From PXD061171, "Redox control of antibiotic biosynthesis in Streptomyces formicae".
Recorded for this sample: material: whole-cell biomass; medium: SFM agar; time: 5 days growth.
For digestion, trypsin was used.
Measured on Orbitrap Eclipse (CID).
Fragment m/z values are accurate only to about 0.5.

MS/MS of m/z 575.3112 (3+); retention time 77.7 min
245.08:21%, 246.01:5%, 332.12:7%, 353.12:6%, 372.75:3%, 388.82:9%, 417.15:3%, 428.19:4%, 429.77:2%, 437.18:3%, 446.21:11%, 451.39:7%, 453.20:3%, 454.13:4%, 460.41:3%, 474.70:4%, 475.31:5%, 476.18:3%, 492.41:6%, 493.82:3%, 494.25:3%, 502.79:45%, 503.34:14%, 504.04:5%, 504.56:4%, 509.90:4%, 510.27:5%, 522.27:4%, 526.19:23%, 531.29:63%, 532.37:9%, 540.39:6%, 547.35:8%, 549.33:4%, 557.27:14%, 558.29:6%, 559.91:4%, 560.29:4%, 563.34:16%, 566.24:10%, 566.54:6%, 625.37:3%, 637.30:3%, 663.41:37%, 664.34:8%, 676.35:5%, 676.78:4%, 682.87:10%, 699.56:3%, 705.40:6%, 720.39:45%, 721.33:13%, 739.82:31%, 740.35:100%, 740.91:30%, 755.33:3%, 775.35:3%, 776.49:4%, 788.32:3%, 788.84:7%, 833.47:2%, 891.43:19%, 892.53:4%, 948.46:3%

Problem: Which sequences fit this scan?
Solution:
1) (+304.21)-TEGLADLGPDYLR [0.99]

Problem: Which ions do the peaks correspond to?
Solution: b5²⁺ at 388.82, b6²⁺ at 446.21, y3 at 451.39, b7²⁺ at 502.79, y9²⁺ at 510.27, b8²⁺ at 531.29, y4 at 566.24, y5 at 663.41, y5+i at 664.34, b4 at 705.40, y6 at 720.39, y6+i at 721.33, b5 at 776.49, y7 at 833.47, b6 at 891.43, b6+i at 892.53, y8 at 948.46

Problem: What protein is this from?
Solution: 3-oxoacyl-[acyl-carrier protein] reductase (KY5_7689, A0A291QMF9), residues 194 to 206.